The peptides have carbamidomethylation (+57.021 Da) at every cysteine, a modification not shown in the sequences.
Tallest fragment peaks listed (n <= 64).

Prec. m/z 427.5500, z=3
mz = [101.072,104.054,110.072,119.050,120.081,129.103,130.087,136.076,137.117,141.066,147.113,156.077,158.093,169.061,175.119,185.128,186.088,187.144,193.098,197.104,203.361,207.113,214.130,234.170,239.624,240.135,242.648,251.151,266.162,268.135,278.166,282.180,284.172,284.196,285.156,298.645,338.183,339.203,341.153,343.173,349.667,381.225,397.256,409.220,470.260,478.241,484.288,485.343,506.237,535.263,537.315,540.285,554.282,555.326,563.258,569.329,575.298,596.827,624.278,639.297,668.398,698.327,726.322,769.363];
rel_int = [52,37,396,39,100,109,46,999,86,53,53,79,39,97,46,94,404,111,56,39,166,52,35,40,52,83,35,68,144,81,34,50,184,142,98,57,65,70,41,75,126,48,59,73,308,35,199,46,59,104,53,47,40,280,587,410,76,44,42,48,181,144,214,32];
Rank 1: GREYGYASLHK
Est. probability: 0.99
Modified residues: none; Mass error: -2.2 ppm; Share of listed intensity explained: 53%; Protein's organism: Homo sapiens; Observed mass: 1279.628 Da
Fragment assignments: 110.072 [imm(H)], 129.103 [y1-18], 130.087 [y1-17], 136.076 [imm(Y)], 147.113 [y1], 197.104 [b2-17], 214.130 [b2], 242.648 [y4^2], 251.151 [int LH], 266.162 [y2-18], 278.166 [y5^2], 284.172 [y2], 338.183 [int SLH], 343.173 [b3], 397.256 [y3], 409.220 [int ASLH], 478.241 [a4], 484.288 [y4], 506.237 [b4], 535.263 [a5], 537.315 [y5-18], 555.326 [y5], 563.258 [b5], 698.327 [a6], 726.322 [b6]

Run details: The sample was sourced from Homo sapiens. Sample details: strain: HEK293; material: cells; method: SILAC labelling; fraction: 10. enzyme=trypsin. These are HCD spectra.